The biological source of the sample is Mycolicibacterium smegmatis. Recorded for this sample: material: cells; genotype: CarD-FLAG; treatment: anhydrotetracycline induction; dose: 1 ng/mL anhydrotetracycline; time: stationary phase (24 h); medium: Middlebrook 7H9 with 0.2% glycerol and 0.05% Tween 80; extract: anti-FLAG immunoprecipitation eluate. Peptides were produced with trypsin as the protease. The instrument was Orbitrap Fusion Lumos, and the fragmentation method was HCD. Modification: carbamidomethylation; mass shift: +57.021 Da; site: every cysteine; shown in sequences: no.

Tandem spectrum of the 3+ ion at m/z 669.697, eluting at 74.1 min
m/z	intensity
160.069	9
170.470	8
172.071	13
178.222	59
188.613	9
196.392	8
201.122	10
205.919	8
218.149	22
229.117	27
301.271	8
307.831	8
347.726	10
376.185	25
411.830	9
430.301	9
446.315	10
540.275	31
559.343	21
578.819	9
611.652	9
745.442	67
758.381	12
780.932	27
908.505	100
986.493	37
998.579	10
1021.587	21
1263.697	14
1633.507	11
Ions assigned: {"218.149": "y2 +AK", "430.301": "y4 +LV", "559.343": "y5 +E", "745.442": "y7 +SV", "908.505": "y8 +Y", "1021.587": "y9 +L", "1263.697": "y12 +GNA", "780.932": "y15²⁺ +PSL", "229.117": "b2 +LD", "376.185": "b3 +F", "986.493": "b10", "201.122": "a2", "172.071": "internal GN", "540.275": "internal PSLGNA"}
Peptide candidates:
  LDFAPSLGNALYSVELVAK (confidence 99%)
Modified residues: none
Elemental formula: C93H147N21O28
Intensity explained: 68%
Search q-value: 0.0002
Observed mass: 2006.069 Da